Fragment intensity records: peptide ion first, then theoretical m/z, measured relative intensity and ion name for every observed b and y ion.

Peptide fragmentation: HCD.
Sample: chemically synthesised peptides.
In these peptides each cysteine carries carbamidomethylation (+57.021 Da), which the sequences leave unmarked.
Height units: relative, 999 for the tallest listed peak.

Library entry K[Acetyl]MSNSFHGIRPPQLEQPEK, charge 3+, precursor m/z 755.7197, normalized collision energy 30
982.503 / 999 [y17^2]
373.208 / 400 [y3]
147.113 / 370 [y1]
696.386 / 310 [y12^2]
882.946 / 250 [b15^2]
946.975 / 250 [b16^2]
1048.023 / 240 [y18^2]
881.965 / 210 [y15^2]
938.987 / 210 [y16^2]
764.915 / 190 [y13^2]
302.153 / 170 [b2]
1065.557 / 150 [y9]
600.801 / 120 [b10^2]
611.333 / 80 [y10^2]
276.155 / 60 [y2]
389.185 / 60 [b3]
874.388 / 60 [b7]
1060.023 / 60 [b18^2]
630.309 / 50 [y5]
590.260 / 40 [b5]

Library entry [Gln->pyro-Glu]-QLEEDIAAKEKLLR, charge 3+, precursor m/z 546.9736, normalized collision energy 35
464.801 / 999 [y8^2]
578.856 / 789 [y10^2]
643.377 / 719 [y11^2]
521.343 / 569 [y9^2]
658.425 / 430 [y5]
429.282 / 400 [y7^2]
707.899 / 390 [y12^2]
225.123 / 340 [b2]
857.557 / 340 [y7]
928.594 / 330 [y8]
786.520 / 280 [y6]
393.763 / 230 [y6^2]
529.382 / 210 [y4]
354.166 / 170 [b3]
401.287 / 170 [y3]
175.119 / 160 [y1]
288.203 / 100 [y2]
598.235 / 60 [b5]
483.209 / 30 [b4]
1041.678 / 30 [y9]
1156.705 / 30 [y10]
201.147 / 20 [y3^2]
265.195 / 20 [y4^2]
329.716 / 10 [y5^2]

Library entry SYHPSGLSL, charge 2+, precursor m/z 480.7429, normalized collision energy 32
388.162 / 999 [b3]
132.102 / 849 [y1]
219.134 / 819 [y2]
110.071 / 579 [imm. H]
742.352 / 480 [b7]
629.268 / 320 [b6]
829.384 / 220 [b8]
572.246 / 40 [b5]
415.196 / 30 [b8^2]
485.214 / 20 [b4]
573.324 / 20 [y6]
710.383 / 20 [y7]
251.103 / 10 [b2]
371.680 / 10 [b7^2]

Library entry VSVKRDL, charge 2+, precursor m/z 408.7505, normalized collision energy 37
717.425 / 999 [y6]
531.325 / 749 [y4]
630.393 / 480 [y5]
359.216 / 420 [y6^2]
187.108 / 180 [b2]
315.700 / 150 [y5^2]
403.230 / 120 [y3]
266.166 / 40 [y4^2]
343.203 / 40 [b6^2]
285.690 / 10 [b5^2]

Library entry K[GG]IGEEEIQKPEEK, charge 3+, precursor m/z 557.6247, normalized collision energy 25
658.322 / 999 [y11^2]
698.359 / 180 [b11^2]
714.864 / 150 [y12^2]
276.155 / 140 [y2]
356.229 / 140 [b2]
800.378 / 140 [b6]
502.251 / 130 [y4]
630.346 / 90 [y5]
758.404 / 90 [y6]
436.248 / 60 [y7^2]
1041.521 / 60 [b8]
147.113 / 50 [y1]
500.769 / 50 [y8^2]
565.290 / 50 [y9^2]
762.881 / 50 [b12^2]
913.463 / 50 [b7]
542.293 / 30 [b4]
629.812 / 30 [y10^2]
671.336 / 30 [b5]
871.488 / 20 [y7]

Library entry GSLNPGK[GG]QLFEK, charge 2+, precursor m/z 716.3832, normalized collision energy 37
1060.579 / 999 [y8]
530.793 / 629 [y8^2]
258.145 / 360 [b3]
423.224 / 300 [y3]
963.526 / 300 [y7]
147.113 / 290 [y1]
276.155 / 230 [y2]
536.308 / 220 [y4]
664.366 / 210 [y5]
906.504 / 160 [y6]
372.188 / 110 [b4]
145.061 / 80 [b2]
768.400 / 70 [b7]
1174.621 / 70 [y9]
896.458 / 40 [b8]
453.756 / 20 [y6^2]
587.814 / 20 [y9^2]
469.241 / 10 [b5]
482.267 / 10 [y7^2]

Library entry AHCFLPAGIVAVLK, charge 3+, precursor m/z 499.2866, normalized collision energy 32
629.286 / 999 [b5]
516.202 / 739 [b4]
529.371 / 619 [y5]
369.134 / 480 [b3]
699.476 / 480 [y7]
430.302 / 430 [y4]
854.398 / 420 [b8]
260.197 / 410 [y2]
434.287 / 350 [y9^2]
770.513 / 310 [y8]
209.103 / 260 [b2]
867.566 / 260 [y9]
147.113 / 200 [y1]
359.265 / 200 [y3]
363.673 / 120 [b6^2]
967.482 / 90 [b9]
642.455 / 70 [y6]
797.376 / 60 [b7]
265.189 / 50 [y5^2]
315.147 / 50 [b5^2]
427.703 / 40 [b8^2]